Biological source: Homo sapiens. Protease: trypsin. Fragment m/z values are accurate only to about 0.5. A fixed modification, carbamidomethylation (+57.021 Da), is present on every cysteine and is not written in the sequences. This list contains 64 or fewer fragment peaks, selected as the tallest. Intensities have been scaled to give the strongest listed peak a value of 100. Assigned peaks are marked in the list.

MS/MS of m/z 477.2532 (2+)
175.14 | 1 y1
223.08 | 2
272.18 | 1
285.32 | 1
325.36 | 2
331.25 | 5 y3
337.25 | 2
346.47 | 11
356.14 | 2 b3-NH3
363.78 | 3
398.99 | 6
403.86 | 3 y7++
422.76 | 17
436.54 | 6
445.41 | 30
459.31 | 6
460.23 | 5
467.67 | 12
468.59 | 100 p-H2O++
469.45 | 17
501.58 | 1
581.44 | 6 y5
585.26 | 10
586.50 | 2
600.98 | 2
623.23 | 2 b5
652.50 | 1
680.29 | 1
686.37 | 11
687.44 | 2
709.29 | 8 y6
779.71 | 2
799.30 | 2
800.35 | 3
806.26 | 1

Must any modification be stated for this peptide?
Yes. The peptide carries the following: oxidation on M1.

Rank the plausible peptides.
M[Oxidation]PQLHGVR
Probability correct: 0.99

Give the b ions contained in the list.
b5.

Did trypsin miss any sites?
No, none.